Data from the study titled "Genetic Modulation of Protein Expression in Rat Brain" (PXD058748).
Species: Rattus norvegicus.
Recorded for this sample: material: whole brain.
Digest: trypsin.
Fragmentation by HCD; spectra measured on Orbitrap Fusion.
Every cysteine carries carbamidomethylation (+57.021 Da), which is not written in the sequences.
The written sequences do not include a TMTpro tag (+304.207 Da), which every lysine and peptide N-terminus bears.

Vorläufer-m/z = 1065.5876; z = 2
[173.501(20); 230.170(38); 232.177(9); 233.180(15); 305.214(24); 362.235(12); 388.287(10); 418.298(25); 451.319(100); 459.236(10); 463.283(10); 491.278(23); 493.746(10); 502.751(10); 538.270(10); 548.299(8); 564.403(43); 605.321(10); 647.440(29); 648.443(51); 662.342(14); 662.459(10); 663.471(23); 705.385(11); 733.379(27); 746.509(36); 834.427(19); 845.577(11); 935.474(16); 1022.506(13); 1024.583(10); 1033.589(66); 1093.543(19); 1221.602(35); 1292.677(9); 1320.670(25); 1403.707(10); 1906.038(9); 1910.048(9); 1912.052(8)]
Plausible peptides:
  GEGGGATTSAQVM[Oxidation]VIK, probability 99%
Modifications: oxidation on M13; Monoisotopic mass: 2129.1647 Da; Precursor error: -1.9 ppm
Matched peaks:
[173.501(20) <unassigned>; 230.170(38) <unassigned>; 232.177(9) <unassigned>; 233.180(15) <unassigned>; 305.214(24) <tag ion>; 362.235(12) <b1>; 388.287(10) <unassigned>; 418.298(25) <unassigned>; 451.319(100) <y1>; 459.236(10) <unassigned>; 463.283(10) <a2>; 491.278(23) <b2>; 493.746(10) <unassigned>; 502.751(10) <unassigned>; 538.270(10) <unassigned>; 548.299(8) <b3>; 564.403(43) <y2>; 605.321(10) <b4>; 647.440(29) <unassigned>; 648.443(51) <unassigned>; 662.342(14) <b5>; 662.459(10) <unassigned>; 663.471(23) <y3>; 705.385(11) <a6>; 733.379(27) <b6>; 746.509(36) <y4-CH4SO>; 834.427(19) <b7>; 845.577(11) <y5-CH4SO>; 935.474(16) <b8>; 1022.506(13) <b9>; 1024.583(10) <unassigned>; 1033.589(66) <precursor-CH4SO²⁺>; 1093.543(19) <b10>; 1221.602(35) <b11>; 1292.677(9) <a12>; 1320.670(25) <b12>; 1403.707(10) <b13-CH4SO>; 1906.038(9) <unassigned>; 1910.048(9) <unassigned>; 1912.052(8) <unassigned>]